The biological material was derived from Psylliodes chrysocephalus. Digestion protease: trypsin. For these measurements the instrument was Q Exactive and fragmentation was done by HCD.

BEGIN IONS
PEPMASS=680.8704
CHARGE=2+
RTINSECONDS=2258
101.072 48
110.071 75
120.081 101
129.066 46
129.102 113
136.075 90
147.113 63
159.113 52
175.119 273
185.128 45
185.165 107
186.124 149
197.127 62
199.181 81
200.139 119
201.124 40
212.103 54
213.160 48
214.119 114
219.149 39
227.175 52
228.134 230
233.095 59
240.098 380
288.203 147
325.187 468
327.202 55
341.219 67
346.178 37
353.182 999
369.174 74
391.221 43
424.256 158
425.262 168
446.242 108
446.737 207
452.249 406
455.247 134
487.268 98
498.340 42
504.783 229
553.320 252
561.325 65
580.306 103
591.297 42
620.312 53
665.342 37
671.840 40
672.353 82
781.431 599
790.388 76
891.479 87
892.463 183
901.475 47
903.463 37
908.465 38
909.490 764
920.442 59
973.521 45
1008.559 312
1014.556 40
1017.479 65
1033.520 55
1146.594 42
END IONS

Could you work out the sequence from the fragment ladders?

Taking the precursor at m/z 680.8704 with its charge of 2+, we get a neutral mass of 1359.726 Da.

Start at 19.018 (water plus a proton) and follow the y series from the C-terminus:
y1 175.119: +156.101 = R
y2 288.203: +113.084 = L/I
y3 425.262: +137.059 = H
y4 553.320: +128.058 = Q
y6 781.431: +228.111 = tentatively D + L/I, or E + V, or M + P, order unknown
y7 909.490: +128.059 = Q
y8 1008.559: +99.069 = V
Mass difference, last y ion to MH+: 352.17 = an unresolved gap

b series (read from the N-terminus; start 1.007, a proton):
b? 240.098: +239.091 = an unresolved gap
b? 353.182: +113.084 = L/I
b? 452.249: +99.067 = V
b? 580.306: +128.057 = Q

Result: [gap 239.091]LVQ[gap 228.111]QHLR, incomplete where a mass is shown. Leu and Ile weigh the same, so both are written L.

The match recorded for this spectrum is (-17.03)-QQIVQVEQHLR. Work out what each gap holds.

- (-17.03)-QQ: calculated 239.091, observed 239.091
- VE: calculated 228.111, observed 228.111
The whole peptide comes to 1359.726 Da, against 1359.726 measured.

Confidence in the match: 0.99
Fragment annotation: 101.072 [imm. Q] | 110.071 [imm. H] | 175.119 [y1] | 185.165 [int. IV-CO] | 200.139 [int. VQ-CO] | 212.103 [a2] | 213.160 [int. IV] | 228.134 [int. VQ] | 240.098 [b2] | 288.203 [y2] | 325.187 [a3] | 327.202 [int. VQV] | 341.219 [int. QIV] | 353.182 [b3] | 391.221 [y6 2+] | 424.256 [a4] | 425.262 [y3] | 446.242 [y7-H2O 2+] | 446.737 [y7-NH3 2+] | 452.249 [b4] | 455.247 [y7 2+] | 504.783 [y8 2+] | 553.320 [y4] | 561.325 [y9 2+] | 580.306 [b5] | 665.342 [y5-NH3] | 672.353 [precursor-NH3 2+] | 781.431 [y6] | 891.479 [y7-H2O] | 892.463 [y7-NH3] | 909.490 [y7] | 1008.559 [y8]